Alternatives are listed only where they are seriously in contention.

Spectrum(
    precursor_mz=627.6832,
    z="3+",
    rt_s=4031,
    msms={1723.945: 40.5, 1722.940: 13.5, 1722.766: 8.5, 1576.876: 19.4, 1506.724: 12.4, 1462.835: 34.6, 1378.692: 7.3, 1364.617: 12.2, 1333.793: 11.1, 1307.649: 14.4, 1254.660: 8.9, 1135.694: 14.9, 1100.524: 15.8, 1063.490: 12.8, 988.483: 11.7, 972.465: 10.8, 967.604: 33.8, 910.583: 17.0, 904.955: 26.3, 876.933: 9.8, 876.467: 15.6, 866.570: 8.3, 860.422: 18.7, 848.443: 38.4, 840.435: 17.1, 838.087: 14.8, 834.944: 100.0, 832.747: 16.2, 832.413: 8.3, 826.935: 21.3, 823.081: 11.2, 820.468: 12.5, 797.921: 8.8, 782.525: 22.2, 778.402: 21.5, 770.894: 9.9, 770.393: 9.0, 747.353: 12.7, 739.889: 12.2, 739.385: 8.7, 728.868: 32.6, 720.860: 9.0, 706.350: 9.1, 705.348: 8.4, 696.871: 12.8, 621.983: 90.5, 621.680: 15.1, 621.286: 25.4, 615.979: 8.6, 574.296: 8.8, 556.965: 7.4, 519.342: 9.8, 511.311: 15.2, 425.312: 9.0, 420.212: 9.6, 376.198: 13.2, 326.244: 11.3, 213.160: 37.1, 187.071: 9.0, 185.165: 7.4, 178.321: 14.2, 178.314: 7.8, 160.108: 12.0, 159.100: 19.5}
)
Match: IVLVSRPQGAPTPENFR
Certainty: secure, 99%
PTMs: none; Error: +0.5 ppm; Explained intensity: 56%; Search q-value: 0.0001; Precursor neutral mass: 1880.028 Da
Interpreted peaks: z1 at 159.10; a2 at 185.17; b2 at 213.16; b3 at 326.24; z3 at 420.21; b4 at 425.31; b10^2 at 511.31; y15^3 at 556.97; precursor-H2O^3 at 621.68; z13^2 at 720.86; y13^2 at 728.87; z6 at 747.35; z14^2 at 770.39; z14^2+i at 770.89; y14^2 at 778.40; c7 at 782.53; z15^2 at 826.94; y15^2 at 834.94; y7 at 860.42; z16^2 at 876.47; c8 at 910.58; c9 at 967.60; z9 at 972.47; y9 at 988.48; z10 at 1100.52; c11 at 1135.69; c13 at 1333.79; c14 at 1462.84; c15 at 1576.88; c16-H at 1722.94; c16 at 1723.95

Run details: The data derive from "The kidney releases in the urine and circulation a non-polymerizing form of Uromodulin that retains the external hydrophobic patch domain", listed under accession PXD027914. Experimental condition: organism: Homo sapiens; method: Orbitrap Fusion Lumos, trypsin digest, EThcD. Proteins were subjected to digestion with trypsin. Fragment ions were generated by EThcD.